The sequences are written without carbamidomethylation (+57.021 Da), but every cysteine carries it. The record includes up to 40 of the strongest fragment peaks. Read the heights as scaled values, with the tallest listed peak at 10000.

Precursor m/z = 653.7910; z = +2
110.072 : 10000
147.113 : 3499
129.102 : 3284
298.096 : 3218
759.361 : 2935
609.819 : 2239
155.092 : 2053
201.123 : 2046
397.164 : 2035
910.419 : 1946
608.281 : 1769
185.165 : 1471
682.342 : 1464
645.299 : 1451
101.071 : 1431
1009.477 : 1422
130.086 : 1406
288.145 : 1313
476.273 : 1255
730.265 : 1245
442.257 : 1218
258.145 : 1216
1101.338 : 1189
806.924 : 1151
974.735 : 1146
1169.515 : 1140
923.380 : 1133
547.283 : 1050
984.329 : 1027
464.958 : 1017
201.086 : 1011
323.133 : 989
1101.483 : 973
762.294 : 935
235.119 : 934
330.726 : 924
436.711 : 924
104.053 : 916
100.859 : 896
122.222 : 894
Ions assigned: H immonium = 110.072, y1 = 147.113, y1-H2O = 129.102, b2 = 298.096, internal SL = 201.123, b3 = 397.164, y8 = 910.419, y9 = 1009.477, y1-NH3 = 130.086, y4 = 476.273, b6 = 730.265, y2-H2O = 258.145, y10 = 1169.515, M immonium = 104.053
Hits:
  HCVSMDTSLEK	confident
Molecular formula: C52H87N15O20S2
Explained intensity: 51%
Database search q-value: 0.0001
Protein: Leucine rich pentatricopeptide repeat containing (LRPPRC, A0A671YBL8)
Protein positions: 404-414

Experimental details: Source organism: Sparus aurata. Recorded for this sample: material: liver; trial: net handling; time: 45 days. Protease: trypsin. The mass spectrometer was Q Exactive.